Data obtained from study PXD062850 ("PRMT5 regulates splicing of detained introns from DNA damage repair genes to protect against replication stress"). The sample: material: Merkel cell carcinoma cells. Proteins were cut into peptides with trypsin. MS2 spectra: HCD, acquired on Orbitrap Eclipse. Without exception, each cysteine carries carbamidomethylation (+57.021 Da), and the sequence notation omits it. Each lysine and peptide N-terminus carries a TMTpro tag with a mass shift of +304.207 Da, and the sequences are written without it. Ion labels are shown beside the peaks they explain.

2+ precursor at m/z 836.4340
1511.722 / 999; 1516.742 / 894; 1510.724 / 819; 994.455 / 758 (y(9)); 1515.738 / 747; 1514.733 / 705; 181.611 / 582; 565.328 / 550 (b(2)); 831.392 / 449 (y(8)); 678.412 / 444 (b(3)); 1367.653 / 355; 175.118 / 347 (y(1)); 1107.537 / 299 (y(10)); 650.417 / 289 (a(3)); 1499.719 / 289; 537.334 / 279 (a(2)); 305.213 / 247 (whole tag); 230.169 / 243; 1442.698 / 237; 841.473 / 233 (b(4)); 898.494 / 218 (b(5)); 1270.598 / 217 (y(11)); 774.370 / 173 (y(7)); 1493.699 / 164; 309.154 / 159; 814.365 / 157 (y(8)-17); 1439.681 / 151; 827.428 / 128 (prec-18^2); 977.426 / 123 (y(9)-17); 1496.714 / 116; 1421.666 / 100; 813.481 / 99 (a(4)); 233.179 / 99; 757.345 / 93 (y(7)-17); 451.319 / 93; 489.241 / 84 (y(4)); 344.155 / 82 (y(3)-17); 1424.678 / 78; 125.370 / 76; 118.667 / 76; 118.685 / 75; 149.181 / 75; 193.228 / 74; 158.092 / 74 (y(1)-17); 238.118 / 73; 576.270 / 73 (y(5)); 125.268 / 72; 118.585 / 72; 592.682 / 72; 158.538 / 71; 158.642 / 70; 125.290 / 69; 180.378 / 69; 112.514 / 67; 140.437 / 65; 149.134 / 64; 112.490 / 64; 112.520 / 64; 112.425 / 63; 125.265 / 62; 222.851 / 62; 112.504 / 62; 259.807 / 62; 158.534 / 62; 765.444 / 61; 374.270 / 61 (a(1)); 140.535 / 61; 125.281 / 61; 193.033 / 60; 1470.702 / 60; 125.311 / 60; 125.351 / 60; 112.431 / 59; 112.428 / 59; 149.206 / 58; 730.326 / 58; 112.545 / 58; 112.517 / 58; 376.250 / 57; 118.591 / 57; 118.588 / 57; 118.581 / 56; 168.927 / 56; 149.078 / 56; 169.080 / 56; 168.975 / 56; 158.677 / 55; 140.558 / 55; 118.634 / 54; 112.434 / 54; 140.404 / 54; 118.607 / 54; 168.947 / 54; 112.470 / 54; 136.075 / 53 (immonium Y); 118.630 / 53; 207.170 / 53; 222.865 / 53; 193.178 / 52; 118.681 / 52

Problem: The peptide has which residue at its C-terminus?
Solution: Arginine, R.

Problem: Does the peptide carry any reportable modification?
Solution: No, there is none to report.

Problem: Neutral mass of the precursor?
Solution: It is 1670.853 Da, since (m/z − 1.00728) × 2 gives that value.

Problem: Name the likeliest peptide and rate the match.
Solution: PYIYGPTSQGER
Est. probability: 99%
Other possibilities: none